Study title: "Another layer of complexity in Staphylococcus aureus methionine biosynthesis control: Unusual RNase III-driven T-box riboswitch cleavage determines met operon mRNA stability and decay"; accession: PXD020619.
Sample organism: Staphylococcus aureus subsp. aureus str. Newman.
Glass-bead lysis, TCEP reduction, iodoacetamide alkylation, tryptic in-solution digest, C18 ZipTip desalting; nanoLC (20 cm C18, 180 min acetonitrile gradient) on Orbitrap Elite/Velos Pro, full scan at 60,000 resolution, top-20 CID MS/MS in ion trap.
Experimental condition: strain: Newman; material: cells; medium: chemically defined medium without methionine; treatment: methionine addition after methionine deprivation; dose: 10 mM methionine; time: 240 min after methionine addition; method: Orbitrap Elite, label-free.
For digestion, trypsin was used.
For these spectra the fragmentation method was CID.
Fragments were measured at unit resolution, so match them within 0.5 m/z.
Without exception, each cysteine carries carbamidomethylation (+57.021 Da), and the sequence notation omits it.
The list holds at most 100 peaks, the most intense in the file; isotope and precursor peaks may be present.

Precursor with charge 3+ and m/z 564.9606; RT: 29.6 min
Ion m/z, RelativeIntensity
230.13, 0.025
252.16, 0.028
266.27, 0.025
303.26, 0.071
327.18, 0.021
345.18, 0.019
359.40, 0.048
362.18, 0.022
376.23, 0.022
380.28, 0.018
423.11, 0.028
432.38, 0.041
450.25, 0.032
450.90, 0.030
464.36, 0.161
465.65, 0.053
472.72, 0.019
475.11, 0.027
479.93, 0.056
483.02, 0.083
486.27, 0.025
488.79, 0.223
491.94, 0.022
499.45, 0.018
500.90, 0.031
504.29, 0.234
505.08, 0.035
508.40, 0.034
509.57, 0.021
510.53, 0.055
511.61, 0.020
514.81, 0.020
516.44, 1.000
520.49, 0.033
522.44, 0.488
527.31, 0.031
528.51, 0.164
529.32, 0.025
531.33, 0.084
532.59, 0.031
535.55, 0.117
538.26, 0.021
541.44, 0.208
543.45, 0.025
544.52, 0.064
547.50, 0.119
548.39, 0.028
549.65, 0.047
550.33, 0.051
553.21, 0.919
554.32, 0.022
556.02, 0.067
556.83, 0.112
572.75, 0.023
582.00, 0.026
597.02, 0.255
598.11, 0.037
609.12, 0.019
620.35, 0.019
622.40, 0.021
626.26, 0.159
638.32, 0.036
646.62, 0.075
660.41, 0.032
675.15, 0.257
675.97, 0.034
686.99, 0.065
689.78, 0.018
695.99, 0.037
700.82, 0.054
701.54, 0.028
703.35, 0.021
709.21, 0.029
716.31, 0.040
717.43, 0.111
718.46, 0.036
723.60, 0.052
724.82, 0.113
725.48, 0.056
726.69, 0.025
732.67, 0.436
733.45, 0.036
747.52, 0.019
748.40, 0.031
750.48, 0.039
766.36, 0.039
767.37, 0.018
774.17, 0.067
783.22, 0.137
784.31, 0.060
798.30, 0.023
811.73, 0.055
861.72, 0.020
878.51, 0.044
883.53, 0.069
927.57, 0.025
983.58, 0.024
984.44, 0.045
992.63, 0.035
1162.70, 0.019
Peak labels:
y(2): 303.26
y(4): 531.33
y(5): 660.41
y(6): 717.43
y(8): 927.57
y(8)++: 464.36
y(10)++: 528.51
y(11)++: 597.02
y(13)++: 675.15
y(14)++: 732.67
y(15)++: 783.22
y(15)+++: 522.44
y(16)+++: 541.44
b(3): 230.13
b(4): 345.18
b(7): 638.32
b(9): 766.36
b(13): 1162.70
b(16)+++: 516.44
y(16)-H2O+++: 535.55
b(11)++ or y(14)+++: 488.79
y(6) isotope: 718.46
b(9) isotope: 767.37
Candidate sequences:
#1 AGTN(deam)GVHGAPLGEVERK	almost certain, 98%
Monoisotopic mass: 1691.8591 Da
Precursor error: +0.5 ppm
Intensity explained: 49%
Bond coverage: 12 of 16
From protein: Transketolase (tkt, P66962)
Position in protein: 255-271
Neutral mass: 1691.860 Da